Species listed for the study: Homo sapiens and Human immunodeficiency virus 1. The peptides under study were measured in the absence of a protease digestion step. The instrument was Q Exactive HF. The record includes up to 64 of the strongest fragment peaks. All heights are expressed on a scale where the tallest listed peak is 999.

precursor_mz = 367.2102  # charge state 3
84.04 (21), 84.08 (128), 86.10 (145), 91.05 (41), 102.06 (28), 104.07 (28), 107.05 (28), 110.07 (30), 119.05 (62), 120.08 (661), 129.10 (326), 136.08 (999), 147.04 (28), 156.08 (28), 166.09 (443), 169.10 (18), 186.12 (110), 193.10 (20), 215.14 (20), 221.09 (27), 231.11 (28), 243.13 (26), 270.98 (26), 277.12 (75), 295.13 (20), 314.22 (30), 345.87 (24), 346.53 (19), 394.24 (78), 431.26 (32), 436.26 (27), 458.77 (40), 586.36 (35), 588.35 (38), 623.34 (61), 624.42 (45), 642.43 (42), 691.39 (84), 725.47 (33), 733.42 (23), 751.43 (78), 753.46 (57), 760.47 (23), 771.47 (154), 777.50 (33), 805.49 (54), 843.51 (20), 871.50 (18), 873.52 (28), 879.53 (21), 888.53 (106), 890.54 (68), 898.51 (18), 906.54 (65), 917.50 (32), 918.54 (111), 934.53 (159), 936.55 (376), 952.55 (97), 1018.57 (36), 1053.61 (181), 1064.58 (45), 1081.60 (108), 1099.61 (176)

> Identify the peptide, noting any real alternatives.
YGKKSKLEF
Probability: 0.99

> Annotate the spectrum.
y1 166.09
y2 295.13
y5 623.34
y6 751.43
y7 879.53
y8 936.55
b2 221.09
b7 805.49
b8 934.53
y2-H2O 277.12
y6-H2O 733.42
y7-H2O(2+) 431.26
y8-H2O 918.54
b7-H2O(2+) 394.24
b8-NH3 917.50
b8-H2O(2+) 458.77
a2 193.10
a7 777.50
a8 906.54
precursor 1099.61
internal GK 186.12
internal LE-CO 215.14
internal LE 243.13
internal GKK 314.22
immonium E-H2O 84.04
immonium K-NH3 84.08
immonium L/I 86.10
immonium E 102.06
immonium F 120.08
immonium Y 136.08

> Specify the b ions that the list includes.
b2, b7 and b8.

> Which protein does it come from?
Tubulin alpha-1A chain (TUBA1A, Q71U36, Homo sapiens), residues 161 to 169 (shared; other genes: 5).